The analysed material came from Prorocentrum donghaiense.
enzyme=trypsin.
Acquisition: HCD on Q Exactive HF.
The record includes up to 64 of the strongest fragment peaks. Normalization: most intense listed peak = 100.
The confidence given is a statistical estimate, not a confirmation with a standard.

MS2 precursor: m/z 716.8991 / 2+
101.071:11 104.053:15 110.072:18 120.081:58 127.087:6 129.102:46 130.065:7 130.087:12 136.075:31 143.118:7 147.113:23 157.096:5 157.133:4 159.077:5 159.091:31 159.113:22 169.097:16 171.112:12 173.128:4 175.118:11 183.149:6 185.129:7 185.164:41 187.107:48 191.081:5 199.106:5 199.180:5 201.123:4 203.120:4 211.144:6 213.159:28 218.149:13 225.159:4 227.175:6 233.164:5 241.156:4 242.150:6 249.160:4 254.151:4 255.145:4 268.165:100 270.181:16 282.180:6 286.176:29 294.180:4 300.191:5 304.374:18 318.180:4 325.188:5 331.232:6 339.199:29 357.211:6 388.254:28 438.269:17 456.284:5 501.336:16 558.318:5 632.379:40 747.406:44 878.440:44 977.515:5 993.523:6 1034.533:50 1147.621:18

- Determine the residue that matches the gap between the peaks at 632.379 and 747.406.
  The gap comes to 115.027. The residue that fits is asparagine (N) with deamidation, residue mass 115.027.

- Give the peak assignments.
  147.113: y1+ +K
218.149: y2+ +A
331.232: y3+ +L
388.254: y4+ +G
501.336: y5+ +L
632.379: y6+ +M
747.406: y7+ +N[+0.9840]
878.440: y8+ +M
977.515: y9+ +V
1034.533: y10+ +G
1147.621: y11+ +L
187.107: b2+ +VS
286.176: b3+ +V
456.284: b5+ +LG
129.102: y1-H2O+
130.087: y1-NH3+
201.123: y2-NH3+
169.097: b2-H2O+
268.165: b3-H2O+
438.269: b5-H2O+
159.113: a2+
143.118: int. LG-CO
157.096: int. GV
157.133: int. LA-CO
171.112: int. LG
185.129: int. LA
185.164: int. VL-CO
213.159: int. VL
242.150: int. GLA
270.181: int. VLG
282.180: int. SVL-H2O
300.191: int. SVL
357.211: int. SVLG
104.053: M immonium

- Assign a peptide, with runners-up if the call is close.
  VSVLGVMN[+0.9840]MLGLAK, probability 99%

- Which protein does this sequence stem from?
  UDP-glucuronate decarboxylase (PCOR1329_LOCUS77426, A0ABN9XNA1, Prorocentrum cordatum), residues 158 to 171; it is shared, with other genes numbering 1.

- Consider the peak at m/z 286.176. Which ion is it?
  mz=286.176; ion=b3+; description=the first 3 residues (VSV), charge 1+